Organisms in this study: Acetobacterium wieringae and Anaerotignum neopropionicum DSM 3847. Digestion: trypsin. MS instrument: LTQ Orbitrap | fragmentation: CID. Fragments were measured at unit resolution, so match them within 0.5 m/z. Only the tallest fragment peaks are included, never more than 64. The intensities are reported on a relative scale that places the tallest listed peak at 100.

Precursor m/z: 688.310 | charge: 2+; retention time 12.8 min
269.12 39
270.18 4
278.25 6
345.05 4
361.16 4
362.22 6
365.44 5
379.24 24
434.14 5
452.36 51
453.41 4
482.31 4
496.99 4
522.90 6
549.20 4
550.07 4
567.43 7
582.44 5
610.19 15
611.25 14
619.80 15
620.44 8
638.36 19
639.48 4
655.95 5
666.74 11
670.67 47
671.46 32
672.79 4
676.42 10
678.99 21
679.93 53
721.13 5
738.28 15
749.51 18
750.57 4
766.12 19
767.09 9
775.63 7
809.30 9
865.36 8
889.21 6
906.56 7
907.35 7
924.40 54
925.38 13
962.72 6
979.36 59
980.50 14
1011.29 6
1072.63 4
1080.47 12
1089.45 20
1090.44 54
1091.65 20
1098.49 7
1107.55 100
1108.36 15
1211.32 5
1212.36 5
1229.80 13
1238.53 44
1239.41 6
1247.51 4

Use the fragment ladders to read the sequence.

Precursor (2+) at m/z 688.310: neutral mass 1374.605 Da.

For the y series, read from the C-terminus and start from water plus a proton (19.018):
y2 278.25: +259.23 = a gap (could be C(+57.02) + V, or K/Q + M, in either order)
y4 452.36: +174.11 = tentatively S + S
y5 567.43: +115.07 = D
y6 638.36: +70.93 = A
y7 766.12: +127.76 = K/Q
y8 865.36: +99.24 = V
y9 979.36: +114.00 = N
y10 1107.55: +128.19 = K/Q
y11 1238.53: +130.98 = M
What is left from the last y ion to MH+: 137.08 = H

The b-ion series, read from the N-terminus, with a start of 1.007 (one proton):
b2 269.12: +268.11 = a gap (could be H + M, in either order)
b(n) 610.19: +341.07 = a stretch that the mass alone does not identify
b(n) 738.28: +128.09 = K/Q
b(n) 809.30: +71.02 = A
b(n) 924.40: +115.10 = D
b(n) 1011.29: +86.89 = S
b(n) 1098.49: +87.20 = S
Subtracting water and the last b ion from MH+: 259.11 = a gap (could be C(+57.02) + V, or K/Q + M, in either order)

What the steps support is HM(K/Q)NV(K/Q)ADSS{259.23}; they leave the rest open.

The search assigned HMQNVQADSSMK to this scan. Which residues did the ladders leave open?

Gap 259.23 -> MK (259.135)
The peptide's calculated mass is 1374.602 Da.

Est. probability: 99%
Peak labels: {"1107.55": "y(10)", "979.36": "y(9)", "924.40": "b(8)", "452.36": "y(4)", "1238.53": "y(11)", "269.12": "b(2)", "379.24": "b(3)-18", "1089.45": "y(10)-18", "766.12": "y(7)", "638.36": "y(6)", "610.19": "b(5)", "738.28": "b(6)", "1108.36": "y(10)+i", "619.80": "y(11)^2", "980.50": "y(9)+i", "925.38": "b(8)+i", "1080.47": "b(10)-18", "767.09": "y(7)+i", "809.30": "b(7)", "865.36": "y(8)", "906.56": "b(8)-18", "567.43": "y(5)", "1098.49": "b(10)", "1011.29": "b(9)", "1239.41": "y(11)+i", "278.25": "y(2)", "434.14": "y(4)-18", "453.41": "y(4)+i", "639.48": "y(6)+i", "549.20": "y(5)-18"}